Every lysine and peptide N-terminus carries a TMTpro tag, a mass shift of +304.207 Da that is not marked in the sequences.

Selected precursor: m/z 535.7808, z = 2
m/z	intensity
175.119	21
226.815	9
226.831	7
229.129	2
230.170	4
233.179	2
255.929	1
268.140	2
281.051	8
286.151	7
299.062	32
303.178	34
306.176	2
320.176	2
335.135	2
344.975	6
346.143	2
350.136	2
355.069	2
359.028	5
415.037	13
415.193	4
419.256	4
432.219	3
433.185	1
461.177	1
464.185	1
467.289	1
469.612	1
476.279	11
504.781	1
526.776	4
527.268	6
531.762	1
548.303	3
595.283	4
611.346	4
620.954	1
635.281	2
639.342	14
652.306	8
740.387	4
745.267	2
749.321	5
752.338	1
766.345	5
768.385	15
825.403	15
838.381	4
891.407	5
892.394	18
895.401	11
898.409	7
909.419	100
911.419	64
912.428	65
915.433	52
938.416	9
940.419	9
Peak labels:
y1 175.119
y3 303.178
y4 432.219
y5 595.283
y6 652.306
b1 419.256
b2 476.279
b3 639.342
b4 768.385
b5 825.403
y2-NH3 229.129
y3-NH3 286.151
y4-NH3 415.193
y6-NH3 635.281
a3 611.346
a4 740.387
parent-H2O(2+) 526.776
parent-NH3(2+) 527.268
int. GYE 350.136
Candidates, best first:
1. NGYEGAR: firm
Modified residues: only the fixed ones; Molecular formula: C39[13C]7H72N12[15N]2O15; Theoretical neutral mass: 1069.5477 Da; Error: -0.6 ppm; Explained intensity: 26%; Backbone bonds with an ion: 6 of 6; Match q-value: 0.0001; Neutral mass: 1069.547 Da; Order taken from the database: none

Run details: Proteolytic enzyme: trypsin. Source instrument: Orbitrap Fusion Lumos.